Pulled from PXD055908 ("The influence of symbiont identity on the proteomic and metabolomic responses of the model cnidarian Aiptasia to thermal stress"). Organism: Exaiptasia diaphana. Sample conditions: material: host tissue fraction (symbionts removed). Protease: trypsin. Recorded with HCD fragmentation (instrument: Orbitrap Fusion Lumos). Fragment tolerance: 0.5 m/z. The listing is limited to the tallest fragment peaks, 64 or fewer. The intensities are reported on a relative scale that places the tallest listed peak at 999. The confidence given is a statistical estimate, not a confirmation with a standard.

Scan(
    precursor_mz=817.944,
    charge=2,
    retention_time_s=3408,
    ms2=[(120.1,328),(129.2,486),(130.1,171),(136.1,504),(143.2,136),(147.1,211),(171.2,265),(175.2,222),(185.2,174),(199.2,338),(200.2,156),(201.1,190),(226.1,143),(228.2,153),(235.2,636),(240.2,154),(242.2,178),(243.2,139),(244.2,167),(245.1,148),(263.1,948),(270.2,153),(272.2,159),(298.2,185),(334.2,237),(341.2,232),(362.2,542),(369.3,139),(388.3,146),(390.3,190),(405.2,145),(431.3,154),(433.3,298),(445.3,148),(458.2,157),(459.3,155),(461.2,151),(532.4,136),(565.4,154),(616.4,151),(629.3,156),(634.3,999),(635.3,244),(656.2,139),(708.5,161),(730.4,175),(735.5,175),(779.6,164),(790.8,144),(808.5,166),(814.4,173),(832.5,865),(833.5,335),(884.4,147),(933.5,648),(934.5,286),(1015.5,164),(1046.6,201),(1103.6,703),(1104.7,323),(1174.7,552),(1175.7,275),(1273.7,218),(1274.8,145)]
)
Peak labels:
mz,ion
147.1,y1
390.3,y4
634.3,y6
735.5,y7
832.5,y8
933.5,y9
1046.6,y10
1103.6,y11
1174.7,y12
1273.7,y13
263.1,b2
362.2,b3
461.2,b4
532.4,b5
129.2,y1-H2O
814.4,y8-H2O
235.2,a2
334.2,a3
433.3,a4
120.1,immonium F
635.3,y6 isotope
833.5,y8 isotope
934.5,y9 isotope
1104.7,y11 isotope
1175.7,y12 isotope
1274.8,y13 isotope
Call: YVVVAGITPTPFGEGK (almost certain, 99%)
PTMs: none
Calculated mass: 1633.8716 Da
Measured neutral mass: 1633.873 Da
Order not fixed by the main ion series: Y1-V2, P11-F12, G13-G15